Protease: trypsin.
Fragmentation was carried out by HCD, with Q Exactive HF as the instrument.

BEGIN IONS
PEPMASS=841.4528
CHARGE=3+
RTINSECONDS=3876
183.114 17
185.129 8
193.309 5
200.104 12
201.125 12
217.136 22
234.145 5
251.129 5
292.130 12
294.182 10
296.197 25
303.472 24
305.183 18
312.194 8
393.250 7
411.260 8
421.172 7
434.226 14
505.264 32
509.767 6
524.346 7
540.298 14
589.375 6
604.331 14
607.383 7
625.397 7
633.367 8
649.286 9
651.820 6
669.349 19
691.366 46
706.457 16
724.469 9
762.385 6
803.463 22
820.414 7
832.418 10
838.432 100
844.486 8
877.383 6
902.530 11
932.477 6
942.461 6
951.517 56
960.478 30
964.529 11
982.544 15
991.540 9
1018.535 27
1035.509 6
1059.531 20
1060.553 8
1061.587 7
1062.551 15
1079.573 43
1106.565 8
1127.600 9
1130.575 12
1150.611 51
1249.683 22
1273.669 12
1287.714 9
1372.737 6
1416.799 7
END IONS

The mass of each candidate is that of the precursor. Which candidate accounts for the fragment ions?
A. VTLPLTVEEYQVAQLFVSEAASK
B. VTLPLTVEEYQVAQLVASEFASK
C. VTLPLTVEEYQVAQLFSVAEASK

VTLPLTVEEYQVAQLFSVAEASK, candidate C.

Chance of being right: 99%
Annotation: 838.432 y_8, 951.517 y_9, 1150.611 y_11, 691.366 y_7, 1079.573 y_10, 505.264 y_5, 296.197 b_3-H2O, 1249.683 y_12, 669.349 internal-PLTVEE, 305.183 y_3, 183.114 b_2-H2O, 706.457 b_7-H2O, 982.544 b_9, 1062.551 y_10-NH3, 604.331 y_6, 434.226 y_4, 540.298 y_10(2+), 1273.669 b_11, 200.104 internal-AQ, 201.125 b_2, 292.130 internal-YQ, 964.529 b_9-H2O, 294.182 internal-TLP-H2O, 1127.600 b_10-H2O, 724.469 b_7, 312.194 internal-TLP, 411.260 b_4, 607.383 b_6-H2O, 524.346 b_5, 625.397 b_6, 820.414 y_8-H2O, 421.172 internal-EYQ, 393.250 b_4-H2O, 1372.737 b_12, 762.385 y_14-NH3(2+), 234.145 y_2